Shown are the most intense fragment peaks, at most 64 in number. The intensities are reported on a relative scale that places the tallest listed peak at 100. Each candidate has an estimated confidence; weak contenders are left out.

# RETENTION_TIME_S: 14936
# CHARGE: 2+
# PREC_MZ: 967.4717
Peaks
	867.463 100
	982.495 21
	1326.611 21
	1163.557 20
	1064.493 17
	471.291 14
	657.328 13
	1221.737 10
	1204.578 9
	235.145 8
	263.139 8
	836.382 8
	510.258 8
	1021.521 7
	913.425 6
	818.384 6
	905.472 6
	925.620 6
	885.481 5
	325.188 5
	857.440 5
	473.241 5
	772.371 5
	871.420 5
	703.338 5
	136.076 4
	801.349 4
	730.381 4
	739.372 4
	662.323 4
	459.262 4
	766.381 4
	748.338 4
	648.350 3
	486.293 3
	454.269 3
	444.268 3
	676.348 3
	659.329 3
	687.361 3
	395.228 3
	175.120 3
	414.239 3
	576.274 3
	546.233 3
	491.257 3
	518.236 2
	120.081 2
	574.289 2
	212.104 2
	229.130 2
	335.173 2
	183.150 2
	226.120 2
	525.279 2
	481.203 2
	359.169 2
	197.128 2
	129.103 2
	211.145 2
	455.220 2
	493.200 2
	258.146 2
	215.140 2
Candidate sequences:
  YVLTMSQEDPLFDFTK (90%)
Calculated mass: 1932.9179 Da; Cleavages seen: 7 of 15; Measured neutral mass: 1932.929 Da; Stretches of unproven order: Y1-V2, L3-M5, S6-E8, P10-L11, F14-K16
Matched peaks: 395.228 (y3), 510.258 (y4), 657.328 (y5), 867.463 (y7), 982.495 (y8), 1326.611 (y11), 263.139 (b2), 129.103 (y1-H2O), 459.262 (b4-H2O), 235.145 (a2), 183.150 (internal-PL-CO), 197.128 (internal-LT-H2O), 211.145 (internal-PL), 215.140 (internal-LT), 473.241 (internal-DPLF), 120.081 (F immonium), 136.076 (Y immonium)

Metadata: Organisms in this study: Homo sapiens and Toxoplasma gondii RH. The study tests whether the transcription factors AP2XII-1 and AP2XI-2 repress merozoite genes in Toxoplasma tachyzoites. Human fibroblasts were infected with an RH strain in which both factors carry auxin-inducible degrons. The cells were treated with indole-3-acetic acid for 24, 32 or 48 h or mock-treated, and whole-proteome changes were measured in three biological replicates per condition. The sample: strain: RH AP2XII-1 mAID / AP2XI-2 mAID; material: infected human foreskin fibroblast cells; genotype: AP2XII-1 and AP2XI-2 conditional double knockdown (auxin-inducible degron); treatment: indole-3-acetic acid (AP2 depletion); time: 48 h; medium: DMEM with 10% fetal bovine serum. The sample was digested using trypsin. Acquired on Q Exactive HF.